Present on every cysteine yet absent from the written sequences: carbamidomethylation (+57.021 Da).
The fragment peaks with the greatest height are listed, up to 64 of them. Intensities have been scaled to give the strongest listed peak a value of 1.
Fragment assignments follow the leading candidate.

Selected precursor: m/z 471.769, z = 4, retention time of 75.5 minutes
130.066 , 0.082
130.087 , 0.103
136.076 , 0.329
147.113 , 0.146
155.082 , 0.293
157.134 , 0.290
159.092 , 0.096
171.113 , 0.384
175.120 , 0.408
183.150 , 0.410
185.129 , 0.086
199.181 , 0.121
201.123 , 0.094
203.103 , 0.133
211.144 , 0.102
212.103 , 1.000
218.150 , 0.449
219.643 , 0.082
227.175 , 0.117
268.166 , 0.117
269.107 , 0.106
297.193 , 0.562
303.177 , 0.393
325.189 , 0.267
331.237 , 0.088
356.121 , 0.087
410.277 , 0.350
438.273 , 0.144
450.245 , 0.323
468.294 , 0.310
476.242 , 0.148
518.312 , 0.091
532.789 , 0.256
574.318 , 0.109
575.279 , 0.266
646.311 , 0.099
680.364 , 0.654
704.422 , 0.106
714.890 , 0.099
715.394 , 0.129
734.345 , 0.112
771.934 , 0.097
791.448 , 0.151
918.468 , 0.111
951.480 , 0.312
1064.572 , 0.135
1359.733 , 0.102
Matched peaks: y1-NH3 at 130.087, y1 at 147.113, b2 at 171.113, y2-NH3 at 201.123, int. GGP at 212.103, y2 at 218.150, int. GPL at 268.166, a4 at 297.193, b4 at 325.189, y3 at 331.237, a5 at 410.277, b5 at 438.273, y4 at 468.294, y8^2 at 476.242, y9^2 at 532.789, y6 at 704.422, y13-H2O^2 at 714.890, y13-NH3^2 at 715.394, y14-NH3^2 at 771.934, y7 at 791.448, y8 at 951.480, y9 at 1064.572
Assignment: LGGPLPTAIICSHVHIAK
P(correct): 99%
Alternatives: none in contention
PTMs: only the fixed ones
Chemical formula: C85H142N24O22S
Calculated monoisotopic mass: 1883.0451 Da
Explained intensity: 52%
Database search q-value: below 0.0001
From protein: Transcriptional regulator, LacI family (Pden_2621, A1B5B4)
Protein positions: 238-255
Taxon: Paracoccus denitrificans
Order taken from the database: L1-G2, G3-P4, P6-I9, H13-V14

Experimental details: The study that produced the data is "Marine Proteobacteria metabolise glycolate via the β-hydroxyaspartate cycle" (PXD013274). Origin (species): Paracoccus denitrificans PD1222. Experimental condition: strain: PD1222; material: cells; time: mid-exponential phase; extract: SDS lysate, tryptic peptides (SP3). Peptides were generated by digestion with trypsin. Instrument for these spectra: Q Exactive.